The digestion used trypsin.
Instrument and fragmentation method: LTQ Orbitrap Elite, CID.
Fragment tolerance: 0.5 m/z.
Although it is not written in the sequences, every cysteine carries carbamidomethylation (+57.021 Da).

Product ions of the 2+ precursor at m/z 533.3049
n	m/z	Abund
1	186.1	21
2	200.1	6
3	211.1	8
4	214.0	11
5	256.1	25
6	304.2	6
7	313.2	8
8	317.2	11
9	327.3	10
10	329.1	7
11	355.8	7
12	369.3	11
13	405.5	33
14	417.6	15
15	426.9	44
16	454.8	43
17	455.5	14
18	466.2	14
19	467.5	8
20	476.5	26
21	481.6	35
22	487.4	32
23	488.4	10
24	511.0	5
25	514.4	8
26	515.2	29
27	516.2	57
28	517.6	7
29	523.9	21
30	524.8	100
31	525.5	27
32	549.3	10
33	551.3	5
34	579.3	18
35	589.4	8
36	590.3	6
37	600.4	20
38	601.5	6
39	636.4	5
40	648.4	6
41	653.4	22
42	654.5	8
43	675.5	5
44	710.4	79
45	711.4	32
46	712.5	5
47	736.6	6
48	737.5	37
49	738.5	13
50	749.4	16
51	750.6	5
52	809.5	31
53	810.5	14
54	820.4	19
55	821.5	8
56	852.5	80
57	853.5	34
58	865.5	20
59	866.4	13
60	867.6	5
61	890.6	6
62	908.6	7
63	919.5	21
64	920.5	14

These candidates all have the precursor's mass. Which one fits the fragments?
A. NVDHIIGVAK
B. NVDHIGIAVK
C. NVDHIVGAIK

Chosen: B (NVDHIGIAVK). Matched b and y ions per candidate: 14 for A, 16 for B and 12 for C.

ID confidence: 0.99
Fragment ions:
m/z 186.1: a2
m/z 214.0: b2
m/z 317.2: y3
m/z 329.1: b3
m/z 369.3: y7(2+)
m/z 426.9: y8(2+)
m/z 466.2: b4
m/z 476.5: y9(2+)
m/z 487.4: y5
m/z 488.4: y5 13C
m/z 551.3: a5
m/z 579.3: b5
m/z 600.4: y6
m/z 601.5: y6 13C
m/z 636.4: b6
m/z 737.5: y7
m/z 738.5: y7 13C
m/z 749.4: b7
m/z 750.6: b7 13C
m/z 820.4: b8
m/z 821.5: b8 13C
m/z 852.5: y8
m/z 853.5: y8 13C
m/z 919.5: b9
m/z 920.5: b9 13C